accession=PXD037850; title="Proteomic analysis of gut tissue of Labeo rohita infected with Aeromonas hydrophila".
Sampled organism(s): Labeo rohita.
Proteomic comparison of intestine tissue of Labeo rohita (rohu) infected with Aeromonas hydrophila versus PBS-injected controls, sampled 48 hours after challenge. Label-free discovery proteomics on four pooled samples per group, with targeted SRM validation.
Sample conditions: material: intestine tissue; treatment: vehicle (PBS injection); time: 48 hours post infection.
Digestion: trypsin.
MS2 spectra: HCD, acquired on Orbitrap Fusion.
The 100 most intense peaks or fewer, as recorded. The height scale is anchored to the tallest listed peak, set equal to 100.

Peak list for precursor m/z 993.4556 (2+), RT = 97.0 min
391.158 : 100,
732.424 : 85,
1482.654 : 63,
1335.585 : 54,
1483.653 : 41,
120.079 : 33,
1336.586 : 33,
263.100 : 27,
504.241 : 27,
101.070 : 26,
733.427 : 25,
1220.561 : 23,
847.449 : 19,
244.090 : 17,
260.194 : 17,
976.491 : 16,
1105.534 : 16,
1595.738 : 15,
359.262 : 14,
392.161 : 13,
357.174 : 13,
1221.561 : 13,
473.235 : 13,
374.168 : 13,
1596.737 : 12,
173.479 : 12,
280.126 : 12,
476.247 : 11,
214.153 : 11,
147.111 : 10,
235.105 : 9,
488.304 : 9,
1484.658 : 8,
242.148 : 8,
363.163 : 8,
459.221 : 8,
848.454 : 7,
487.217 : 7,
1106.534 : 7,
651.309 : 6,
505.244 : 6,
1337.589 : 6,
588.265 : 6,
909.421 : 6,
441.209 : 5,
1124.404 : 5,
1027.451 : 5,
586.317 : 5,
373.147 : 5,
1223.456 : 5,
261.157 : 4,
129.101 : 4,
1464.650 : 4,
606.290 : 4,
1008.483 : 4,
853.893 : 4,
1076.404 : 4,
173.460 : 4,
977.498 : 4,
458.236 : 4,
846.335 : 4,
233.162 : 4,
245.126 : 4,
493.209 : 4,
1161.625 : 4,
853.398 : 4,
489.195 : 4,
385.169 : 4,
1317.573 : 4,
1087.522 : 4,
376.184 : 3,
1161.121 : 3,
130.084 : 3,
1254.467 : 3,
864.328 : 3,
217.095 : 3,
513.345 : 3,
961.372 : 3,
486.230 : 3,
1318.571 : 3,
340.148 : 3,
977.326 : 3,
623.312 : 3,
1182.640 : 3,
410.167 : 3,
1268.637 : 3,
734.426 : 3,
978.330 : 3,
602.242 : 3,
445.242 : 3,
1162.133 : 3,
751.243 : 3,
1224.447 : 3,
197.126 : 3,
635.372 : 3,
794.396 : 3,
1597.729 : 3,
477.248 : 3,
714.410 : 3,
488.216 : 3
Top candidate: FDQLFDDEEDPFEVLK
Match probability: 99%
Formula: C91H128N18O32
Monoisotopic mass: 1984.8942 Da
Mass error: +1.2 ppm
Bonds covered: 14 of 15
Protein match: Plasminogen activator inhibitor 1 RNA-binding-like isoform X1 (ROHU_003693, A0A498NU78)
Location: 17-32
Precursor neutral mass: 1984.897 Da
Annotated peaks: Imm-Q 101.070 | Imm-F 120.079 | y1-H2O+ 129.101 | y1-NH3+ 130.084 | y1+ 147.111 | int(QL-CO) 214.153 | int(LF-CO) 233.162 | a2+ 235.105 | int(QL) 242.148 | int(DQ) 244.090 | int(PF) 245.126 | y2+ 260.194 | int(LF) 261.157 | b2+ 263.100 | int(DQL) 357.174 | y3+ 359.262 | a3+ 363.163 | b3-H2O+ 373.147 | int(PFE) 374.168 | int(LFD) 376.184 | b3+ 391.158 | b3+ 13C 392.161 | int(PFEV) 473.235 | a4+ 476.247 | a4+ 13C 477.248 | b4-H2O+ 486.230 | b4-NH3+ 487.217 | b4-NH3+ 13C 488.216 | y4+ 488.304 | int(EDPF) 489.195 | b4+ 504.241 | b4+ 13C 505.244 | int(PFEVL) 586.317 | a5+ 623.312 | y5+ 635.372 | b5+ 651.309 | y6-H2O+ 714.410 | y6+ 732.424 | y6+ 13C 733.427 | y6+ 13C2 734.426 | y7+ 847.449 | y7+ 13C 848.454 | y14-H2O++ 853.398 | y14-H2O++ 13C 853.893 | b7-NH3+ 864.328 | y8+ 976.491 | y8+ 13C 977.498 | y9-H2O+ 1087.522 | y9+ 1105.534 | y9+ 13C 1106.534 | y10+ 1220.561 | y10+ 13C 1221.561 | b10+ 1254.467 | y11-H2O+ 1317.573 | y11-H2O+ 13C 1318.571 | y11+ 1335.585 | y11+ 13C 1336.586 | y11+ 13C2 1337.589 | y12-H2O+ 1464.650 | y12+ 1482.654 | y12+ 13C 1483.653 | y12+ 13C2 1484.658 | y13+ 1595.738 | y13+ 13C 1596.737 | y13+ 13C2 1597.729